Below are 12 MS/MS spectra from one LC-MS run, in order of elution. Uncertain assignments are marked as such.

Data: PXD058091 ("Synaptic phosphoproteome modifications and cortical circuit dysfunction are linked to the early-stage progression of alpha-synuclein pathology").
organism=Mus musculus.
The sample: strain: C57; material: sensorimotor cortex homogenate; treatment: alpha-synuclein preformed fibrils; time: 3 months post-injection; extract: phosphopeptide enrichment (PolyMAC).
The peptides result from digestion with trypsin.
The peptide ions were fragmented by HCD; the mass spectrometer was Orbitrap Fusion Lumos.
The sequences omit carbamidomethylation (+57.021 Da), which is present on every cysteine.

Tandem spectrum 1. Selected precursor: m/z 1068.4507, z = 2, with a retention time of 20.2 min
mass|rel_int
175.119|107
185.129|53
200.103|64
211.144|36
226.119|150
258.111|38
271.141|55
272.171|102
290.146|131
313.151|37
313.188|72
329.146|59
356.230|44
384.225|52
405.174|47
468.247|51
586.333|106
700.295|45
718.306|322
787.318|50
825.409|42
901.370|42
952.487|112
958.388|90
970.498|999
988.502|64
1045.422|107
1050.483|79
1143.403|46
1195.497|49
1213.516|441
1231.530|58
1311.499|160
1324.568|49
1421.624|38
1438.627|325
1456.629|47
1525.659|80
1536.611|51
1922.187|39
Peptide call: LAAGAESPQPASGNS[Phospho]PSEDDR
Confidence in the match: secure, 98%
PTMs: phosphorylation on S15; Monoisotopic mass: 2134.8804 Da; Protein: Protein kinase C epsilon type (Prkce, P16054); Protein's organism: Mus musculus
Identified fragments:
| m/z | ion |
|---|---|
| 175.12 | y1 |
| 185.13 | b2 |
| 200.10 | internal AAG |
| 226.12 | internal PQ |
| 258.11 | internal GAE |
| 271.14 | internal AAGA |
| 290.15 | y2 |
| 313.15 | internal SPQ |
| 313.19 | b4 |
| 329.15 | internal AGAE |
| 356.23 | a5 |
| 384.23 | b5 |
| 405.17 | y3 |
| 700.30 | y6-H2O |
| 718.31 | y6 |
| 787.32 | y7-H3PO4 |
| 825.41 | b9 |
| 901.37 | y8-H3PO4 |
| 958.39 | y9-H3PO4 |
| 1045.42 | y10-H3PO4 |
| 1143.40 | y10 |
| 1213.52 | y12-H3PO4 |
| 1311.50 | y12 |
| 1438.63 | y14-H3PO4 |
| 1525.66 | y15-H3PO4 |
| 1536.61 | y14 |

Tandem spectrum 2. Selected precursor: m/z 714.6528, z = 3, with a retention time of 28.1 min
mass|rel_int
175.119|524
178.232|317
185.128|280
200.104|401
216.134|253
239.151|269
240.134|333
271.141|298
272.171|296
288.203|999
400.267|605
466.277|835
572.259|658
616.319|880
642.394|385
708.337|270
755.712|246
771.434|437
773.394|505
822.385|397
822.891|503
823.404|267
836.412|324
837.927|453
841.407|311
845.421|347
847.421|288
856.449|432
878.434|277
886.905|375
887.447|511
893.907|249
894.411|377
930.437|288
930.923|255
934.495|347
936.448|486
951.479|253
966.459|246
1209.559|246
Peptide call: IASETHS[Phospho]EGSEYEELPKR
Confidence in the match: uncertain, 45%
Also possible: IASETHSEGS[Phospho]EYEELPKR (outside chance, 30%); IASET[Phospho]HSEGSEYEELPKR (outside chance, 25%)
The peaks do not settle the modification site.
Protein: Proline-rich coiled-coil 2B (Prrc2b, F8WHT3); Protein's organism: Mus musculus
Identified fragments, assuming the first:
| m/z | ion |
|---|---|
| 175.12 | y1 |
| 185.13 | b2 |
| 400.27 | y3 |
| 642.39 | y5 |
| 708.34 | b7-H3PO4 |
| 771.43 | y6 |
| 822.39 | y14-H3PO4 2+ |
| 822.89 | y14-H3PO4 2+ M+1 |
| 886.91 | y15-H3PO4 2+ |
| 934.50 | y7 |

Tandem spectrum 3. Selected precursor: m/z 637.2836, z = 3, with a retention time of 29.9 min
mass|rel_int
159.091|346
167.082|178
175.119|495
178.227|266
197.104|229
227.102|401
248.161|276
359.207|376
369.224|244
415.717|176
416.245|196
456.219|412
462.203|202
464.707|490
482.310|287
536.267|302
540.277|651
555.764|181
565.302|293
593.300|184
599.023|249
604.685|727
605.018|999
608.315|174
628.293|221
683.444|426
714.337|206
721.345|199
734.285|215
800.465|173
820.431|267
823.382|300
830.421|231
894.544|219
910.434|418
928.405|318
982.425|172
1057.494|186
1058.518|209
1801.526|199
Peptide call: RTES[Phospho]PTTFSWTSHHR
Confidence in the match: favoured, 80%
Also possible: RT[Phospho]ESPTTFSWTSHHR (outside chance, 5%)
The peaks do not settle the modification site.
Protein: Junctophilin-3 (Jph3, Q9ET77); Protein's organism: Mus musculus
Identified fragments, assuming the first:
| m/z | ion |
|---|---|
| 159.09 | immonium W |
| 175.12 | y1 |
| 359.21 | a3 |
| 456.22 | b4-H3PO4 |
| 536.27 | y4 |
| 734.29 | b6-H2O |
| 910.43 | y7 |
| 1057.49 | y8 |

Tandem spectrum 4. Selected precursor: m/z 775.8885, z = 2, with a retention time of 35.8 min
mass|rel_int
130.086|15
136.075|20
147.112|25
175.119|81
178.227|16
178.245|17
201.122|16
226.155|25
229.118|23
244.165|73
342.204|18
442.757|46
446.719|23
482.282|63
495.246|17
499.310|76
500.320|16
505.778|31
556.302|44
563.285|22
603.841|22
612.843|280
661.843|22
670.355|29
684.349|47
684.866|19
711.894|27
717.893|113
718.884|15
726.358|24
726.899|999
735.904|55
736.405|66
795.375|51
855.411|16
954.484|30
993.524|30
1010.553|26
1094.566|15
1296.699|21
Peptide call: LDLTGS[Phospho]GGTAVPARR
Confidence in the match: probable, 90%
PTMs: phosphorylation on S6; Monoisotopic mass: 1549.7614 Da; Protein: Heat shock 70 kDa protein 12A (Hspa12a, Q8K0U4); Protein's organism: Mus musculus
Identified fragments:
| m/z | ion |
|---|---|
| 175.12 | y1 |
| 201.12 | a2 |
| 229.12 | b2 |
| 342.20 | b3 |
| 442.76 | y9 2+ |
| 482.28 | y4-NH3 |
| 499.31 | y4 |
| 505.78 | y11-H3PO4 2+ |
| 556.30 | y12-H3PO4 2+ |
| 612.84 | y13-H3PO4 2+ |
| 661.84 | y13 2+ |
| 670.36 | y14-H3PO4 2+ |
| 726.90 | prec-H3PO4 2+ |
| 855.41 | b10-H3PO4 |
| 954.48 | b11-H3PO4 |
| 1010.55 | y11-H3PO4 |

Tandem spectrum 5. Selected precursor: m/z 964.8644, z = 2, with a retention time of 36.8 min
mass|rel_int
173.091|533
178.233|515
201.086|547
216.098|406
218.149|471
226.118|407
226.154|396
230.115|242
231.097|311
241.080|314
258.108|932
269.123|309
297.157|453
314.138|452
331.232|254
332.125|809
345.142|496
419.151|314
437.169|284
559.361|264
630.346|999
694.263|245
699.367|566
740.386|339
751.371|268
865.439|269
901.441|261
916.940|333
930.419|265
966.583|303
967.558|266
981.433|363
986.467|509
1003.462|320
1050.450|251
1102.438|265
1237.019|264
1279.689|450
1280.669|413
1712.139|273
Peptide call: DSFSQESS[Phospho]PSS[Phospho]PSDLAK
Confidence in the match: probable, 85%
Also possible: DSFSQES[Phospho]SPSS[Phospho]PSDLAK (outside chance, 10%)
The peaks do not settle the modification site.
PTMs: phosphorylation on S8 and phosphorylation on S11; Monoisotopic mass: 1927.7126 Da; Protein: Protein piccolo (Pclo, Q9QYX7); Protein's organism: Mus musculus
Identified fragments, assuming the first:
| m/z | ion |
|---|---|
| 218.15 | y2 |
| 331.23 | y3 |
| 332.13 | b3-H2O |
| 345.14 | internal SQE |
| 419.15 | b4-H2O |
| 437.17 | b4 |
| 630.35 | y6 |
| 694.26 | b6 |
| 699.37 | y7-H3PO4 |
| 981.43 | y9 |
| 1050.45 | y10-H3PO4 |

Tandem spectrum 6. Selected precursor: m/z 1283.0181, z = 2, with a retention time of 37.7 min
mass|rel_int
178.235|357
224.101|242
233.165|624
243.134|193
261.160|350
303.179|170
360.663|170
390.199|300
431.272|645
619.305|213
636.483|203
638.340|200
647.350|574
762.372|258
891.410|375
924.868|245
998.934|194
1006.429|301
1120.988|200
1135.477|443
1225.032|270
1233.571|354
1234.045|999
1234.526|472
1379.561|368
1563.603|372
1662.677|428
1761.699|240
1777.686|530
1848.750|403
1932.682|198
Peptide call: FLESAAADVS[Phospho]DEDEDEDTDGRAK
Confidence in the match: secure, 99%
PTMs: phosphorylation on S10; Monoisotopic mass: 2564.0075 Da; Protein: Striatin (Strn, O55106); Protein's organism: Mus musculus
Identified fragments:
| m/z | ion |
|---|---|
| 233.17 | a2 |
| 243.13 | internal LE |
| 261.16 | b2 |
| 390.20 | b3 |
| 431.27 | y4 |
| 619.31 | b6 |
| 647.35 | y6 |
| 762.37 | y7 |
| 891.41 | y8 |
| 924.87 | y17-H3PO4 2+ |
| 1006.43 | y9 |
| 1135.48 | y10 |
| 1234.05 | prec-H3PO4 2+ |
| 1379.56 | y12 |
| 1563.60 | y14-H3PO4 |
| 1662.68 | y15-H3PO4 |
| 1777.69 | y16-H3PO4 |
| 1848.75 | y17-H3PO4 |

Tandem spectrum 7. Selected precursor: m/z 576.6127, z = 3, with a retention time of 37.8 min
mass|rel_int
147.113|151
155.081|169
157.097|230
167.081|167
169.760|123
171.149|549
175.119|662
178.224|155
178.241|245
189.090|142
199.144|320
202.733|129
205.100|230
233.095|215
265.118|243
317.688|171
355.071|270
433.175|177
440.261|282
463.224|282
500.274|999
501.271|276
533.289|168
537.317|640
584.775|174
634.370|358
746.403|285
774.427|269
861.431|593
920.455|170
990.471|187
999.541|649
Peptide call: VVTMAEPGAAS[Phospho]PPPPAR
Confidence in the match: probable, 90%
PTMs: phosphorylation on S11; Monoisotopic mass: 1726.8114 Da; Protein: Transmembrane protein 145 (Tmem145, Q8C4U2); Protein's organism: Mus musculus
Identified fragments:
| m/z | ion |
|---|---|
| 155.08 | internal PG |
| 171.15 | a2 |
| 175.12 | y1 |
| 199.14 | b2 |
| 205.10 | internal TM-CO |
| 233.10 | internal TM |
| 317.69 | y6 2+ |
| 433.18 | internal TMAE |
| 440.26 | y4 |
| 463.22 | y9-H2O 2+ |
| 500.27 | y11-H3PO4 2+ |
| 537.32 | y5 |
| 634.37 | y6 |
| 774.43 | y8-H3PO4 |
| 999.54 | y11-H3PO4 |

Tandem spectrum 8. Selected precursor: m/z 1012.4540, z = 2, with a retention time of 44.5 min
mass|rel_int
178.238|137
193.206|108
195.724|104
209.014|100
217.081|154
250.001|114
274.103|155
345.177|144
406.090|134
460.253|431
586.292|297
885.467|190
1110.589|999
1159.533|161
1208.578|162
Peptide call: SEGVQDAEPQSLVGS[Phospho]PSTR
Confidence in the match: probable, 85%
PTMs: phosphorylation on S15; Monoisotopic mass: 2022.8895 Da; Protein: Rho guanine nucleotide exchange factor 12 (Arhgef12, Q8R4H2); Protein's organism: Mus musculus
Identified fragments:
| m/z | ion |
|---|---|
| 217.08 | b2 |
| 274.10 | b3 |
| 460.25 | y4 |
| 586.29 | y6-H3PO4 |
| 885.47 | y9-H3PO4 |
| 1110.59 | y11-H3PO4 |
| 1208.58 | y11 |

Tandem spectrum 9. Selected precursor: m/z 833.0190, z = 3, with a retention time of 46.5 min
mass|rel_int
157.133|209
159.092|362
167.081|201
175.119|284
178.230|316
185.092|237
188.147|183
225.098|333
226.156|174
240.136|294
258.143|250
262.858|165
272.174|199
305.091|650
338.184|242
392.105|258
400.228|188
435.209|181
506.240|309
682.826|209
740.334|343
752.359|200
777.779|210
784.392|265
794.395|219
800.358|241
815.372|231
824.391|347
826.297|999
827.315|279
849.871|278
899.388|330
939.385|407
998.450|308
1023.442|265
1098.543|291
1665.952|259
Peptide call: SGCFYQKKEEDWICCACQK
Confidence in the match: probable, 90%
PTMs: only the fixed ones; Monoisotopic mass: 2496.0331 Da; Protein: Myelin-associated oligodendrocyte basic protein (Mobp, Q9D2P8); Protein's organism: Mus musculus
Identified fragments:
| m/z | ion |
|---|---|
| 159.09 | immonium W |
| 258.14 | y2-NH3 |
| 305.09 | b3 |
| 392.11 | internal CCA |
| 435.21 | y3 |
| 506.24 | y4 |
| 826.30 | y6 |
| 939.39 | y7 |
| 1023.44 | y15 2+ |

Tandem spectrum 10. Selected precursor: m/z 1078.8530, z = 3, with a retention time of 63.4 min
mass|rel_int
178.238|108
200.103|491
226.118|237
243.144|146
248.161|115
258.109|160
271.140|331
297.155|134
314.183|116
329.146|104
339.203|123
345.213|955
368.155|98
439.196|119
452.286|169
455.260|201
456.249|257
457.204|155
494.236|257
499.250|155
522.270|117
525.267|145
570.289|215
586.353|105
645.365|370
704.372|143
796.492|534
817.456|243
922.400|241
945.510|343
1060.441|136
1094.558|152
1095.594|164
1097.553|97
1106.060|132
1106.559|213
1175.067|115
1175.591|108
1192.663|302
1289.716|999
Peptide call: GAAAADLLSSS[Phospho]PESQHGGTQPPGGGQPLLQPTK
Confidence in the match: uncertain, 50%
Also possible: GAAAADLLS[Phospho]SSPESQHGGTQPPGGGQPLLQPTK (outside chance, 20%); GAAAADLLSS[Phospho]SPESQHGGTQPPGGGQPLLQPTK (outside chance, 15%)
The peaks do not settle the modification site.
Protein: Tyrosine-protein phosphatase non-receptor type 23 (Ptpn23, Q6PB44); Protein's organism: Mus musculus
Identified fragments, assuming the first:
| m/z | ion |
|---|---|
| 200.10 | b3 |
| 226.12 | internal QP |
| 243.14 | a4 |
| 248.16 | y2 |
| 258.11 | internal AAD |
| 271.14 | b4 |
| 329.15 | internal AAAD |
| 339.20 | internal QPL |
| 345.21 | y3 |
| 439.20 | b6-H2O |
| 452.29 | internal QPLL |
| 455.26 | y4-H2O |
| 456.25 | y4-NH3 |
| 457.20 | b6 |
| 494.24 | internal PPGGGQ |
| 570.29 | b7 |
| 586.35 | y5 |
| 645.37 | y13 2+ |
| 796.49 | y7 |
| 1097.55 | y22-NH3 2+ |
| 1106.06 | y22 2+ |
| 1106.56 | y22 2+ M+1 |
| 1192.66 | y12 |
| 1289.72 | y13 |

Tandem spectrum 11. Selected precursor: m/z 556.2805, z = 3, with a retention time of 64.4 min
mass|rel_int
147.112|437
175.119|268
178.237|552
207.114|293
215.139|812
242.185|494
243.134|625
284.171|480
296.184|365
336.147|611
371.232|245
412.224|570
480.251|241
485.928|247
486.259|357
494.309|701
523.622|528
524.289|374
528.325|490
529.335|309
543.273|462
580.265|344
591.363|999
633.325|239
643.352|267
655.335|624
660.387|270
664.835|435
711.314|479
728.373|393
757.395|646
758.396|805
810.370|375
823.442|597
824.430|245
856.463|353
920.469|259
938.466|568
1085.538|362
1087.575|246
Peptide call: LKELFDYS[Phospho]PPLHK
Confidence in the match: secure, 99%
PTMs: phosphorylation on S8; Monoisotopic mass: 1665.8168 Da; Protein: Bcl-2-associated transcription factor 1 (Bclaf1, Q8K019); Protein's organism: Mus musculus
Identified fragments:
| m/z | ion |
|---|---|
| 147.11 | y1 |
| 215.14 | internal EL-CO |
| 242.19 | b2 |
| 243.13 | internal EL |
| 284.17 | y2 |
| 296.18 | y5 2+ |
| 371.23 | b3 |
| 412.22 | y7-H3PO4 2+ |
| 494.31 | y4 |
| 523.62 | prec-H3PO4 3+ |
| 543.27 | y9-H3PO4 2+ |
| 591.36 | y5 |
| 643.35 | b11-H3PO4 2+ |
| 660.39 | y6-H3PO4 |
| 728.37 | y12-H3PO4 2+ |
| 823.44 | y7-H3PO4 |
| 938.47 | y8-H3PO4 |
| 1085.54 | y9-H3PO4 |

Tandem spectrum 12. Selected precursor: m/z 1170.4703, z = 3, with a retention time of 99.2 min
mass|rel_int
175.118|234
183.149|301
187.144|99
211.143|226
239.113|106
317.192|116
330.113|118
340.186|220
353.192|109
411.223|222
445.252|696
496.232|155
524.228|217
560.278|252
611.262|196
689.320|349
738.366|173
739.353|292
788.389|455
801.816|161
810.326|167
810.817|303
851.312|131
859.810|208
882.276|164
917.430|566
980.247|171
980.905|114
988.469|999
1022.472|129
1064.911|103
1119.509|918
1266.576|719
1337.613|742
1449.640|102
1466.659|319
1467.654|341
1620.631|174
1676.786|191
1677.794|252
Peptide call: QQFHSKPADS[Phospho]DS[Phospho]DDDPLEAFMAEVEDQAAR
Confidence in the match: probable, 85%
PTMs: phosphorylation on S10 and phosphorylation on S12; Monoisotopic mass: 3508.3804 Da; Protein: ATP-dependent RNA helicase DDX42 (Ddx42, Q810A7); Protein's organism: Mus musculus
Identified fragments:
| m/z | ion |
|---|---|
| 175.12 | y1 |
| 183.15 | internal PL-CO |
| 211.14 | internal PL |
| 239.11 | b2-H2O |
| 317.19 | y3 |
| 340.19 | internal PLE |
| 353.19 | internal HSK |
| 411.22 | internal PLEA |
| 445.25 | y4 |
| 524.23 | b4-NH3 |
| 560.28 | y5 |
| 611.26 | b5-NH3 |
| 689.32 | y6 |
| 738.37 | b6-H2O |
| 739.35 | b6-NH3 |
| 788.39 | y7 |
| 917.43 | y8 |
| 988.47 | y9 |
| 1022.47 | b9-NH3 |
| 1119.51 | y10 |
| 1266.58 | y11 |
| 1337.61 | y12 |
| 1449.64 | y13-NH3 |
| 1466.66 | y13 |
| 1467.65 | y13 M+1 |
| 1676.79 | y15 |
| 1677.79 | y15 M+1 |